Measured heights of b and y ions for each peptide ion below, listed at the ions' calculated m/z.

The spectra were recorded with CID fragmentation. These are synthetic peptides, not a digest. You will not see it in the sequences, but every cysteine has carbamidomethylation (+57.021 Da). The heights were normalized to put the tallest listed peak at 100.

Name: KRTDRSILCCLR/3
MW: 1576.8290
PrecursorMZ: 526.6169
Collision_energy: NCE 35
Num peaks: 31
175.119 26 y1
251.143 4 b4^2
285.203 8 b2
288.203 14 y2
304.636 5 y4^2
329.193 23 b5^2
361.178 9 y5^2
372.709 9 b6^2
386.251 3 b3
429.251 14 b7^2
448.234 19 y3
461.236 6 y7^2
485.793 31 b8^2
501.278 59 b4
539.286 100 y8^2
565.809 9 b9^2
596.800 12 y9^2
608.264 61 y4
645.824 13 b10^2
647.324 82 y10^2
657.379 12 b5
702.366 46 b11^2
721.348 56 y5
725.374 6 y11^2
744.411 2 b6
834.432 16 y6
857.495 1 b7
921.464 24 y7
970.579 1 b8
1077.566 1 y8
1130.610 1 b9

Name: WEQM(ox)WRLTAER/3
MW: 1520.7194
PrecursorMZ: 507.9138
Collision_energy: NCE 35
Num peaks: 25
175.119 2 y1
188.103 1 y3^2
238.627 1 y4^2
295.169 1 y5^2
304.162 2 y2
316.129 9 b2
373.219 14 y6^2
375.199 9 y3
444.188 10 b3
466.259 13 y7^2
467.205 5 b6^2
476.246 13 y4
523.747 1 b7^2
539.777 13 y8^2
574.271 2 b8^2
589.330 11 y5
591.223 1 b4
603.806 100 y9^2
668.327 47 y10^2
674.311 3 b10^2
745.432 1 y6
777.302 1 b5
933.404 1 b6
1046.488 1 b7
1218.572 1 b9

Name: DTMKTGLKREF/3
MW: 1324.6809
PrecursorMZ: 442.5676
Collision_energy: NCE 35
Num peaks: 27
166.086 12 y1
217.082 9 b2
226.119 5 y3^2
289.136 1 b5^2
290.166 2 y4^2
295.129 1 y2
346.708 3 y5^2
348.122 1 b3
374.189 2 b7^2
375.219 8 y6^2
425.743 31 y7^2
438.236 1 b8^2
451.230 5 y3
476.217 2 b4
489.790 26 y8^2
516.287 5 b9^2
555.310 100 y9^2
579.325 10 y4
580.808 23 b10^2
605.834 13 y10^2
634.286 4 b6
692.409 1 y5
747.371 1 b7
749.430 2 y6
850.478 4 y7
875.466 1 b8
978.573 1 y8

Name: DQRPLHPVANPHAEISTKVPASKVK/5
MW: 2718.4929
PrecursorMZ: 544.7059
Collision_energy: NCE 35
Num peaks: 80
154.441 1 y4^3
178.120 1 y5^3
200.601 1 b3^2
210.471 1 y6^3
231.158 1 y4^2
243.494 1 y7^3
244.093 1 b2
246.181 2 y2
249.127 1 b4^2
266.676 1 y5^2
282.152 1 b7^3
286.192 1 y8^3
305.669 1 b5^2
338.854 1 b9^3
374.198 17 b6^2
374.276 17 y3
386.580 3 y11^3
409.219 2 b11^3
428.784 1 y8^2
429.594 3 y12^3
453.273 1 y13^3
461.308 8 y4
472.259 7 b8^2
478.585 10 b13^3
479.308 7 y9^2
497.247 2 b4
498.959 8 y14^3
507.778 7 b9^2
531.310 7 y15^3
532.345 16 y5
564.799 12 b10^2
569.325 2 y16^3
579.366 6 y11^2
588.304 12 b16^3
593.004 10 y17^3
610.331 40 b5
613.325 12 b11^2
621.987 11 b17^3
626.027 9 y18^3
629.398 100 y6
643.888 11 y12^2
679.406 13 y13^2
681.855 6 b12^2
704.064 3 y20^3
717.373 3 b13^2
728.466 8 y7
741.758 1 y21^3
747.390 32 b6
753.738 2 b21^3
774.109 1 y22^3
781.895 5 b14^2
782.749 6 b22^3
796.462 3 y15^2
825.447 1 b23^3
826.143 3 y23^3
838.437 10 b15^2
844.442 1 b7
853.483 2 y16^2
856.561 2 y8
858.470 1 b24^3
868.829 1 y24^3
881.953 6 b16^2
889.002 5 y17^2
932.477 10 b17^2
943.511 1 b8
957.609 1 y9
996.524 7 b18^2
1014.548 1 b9
1044.641 1 y10
1055.592 1 y20^2
1094.585 1 b20^2
1128.591 1 b10
1157.725 1 y11
1160.660 1 y22^2
1173.619 1 b22^2
1225.644 1 b11
1237.667 1 b23^2
1302.740 1 y24^2
1433.740 1 b13
1562.782 1 b14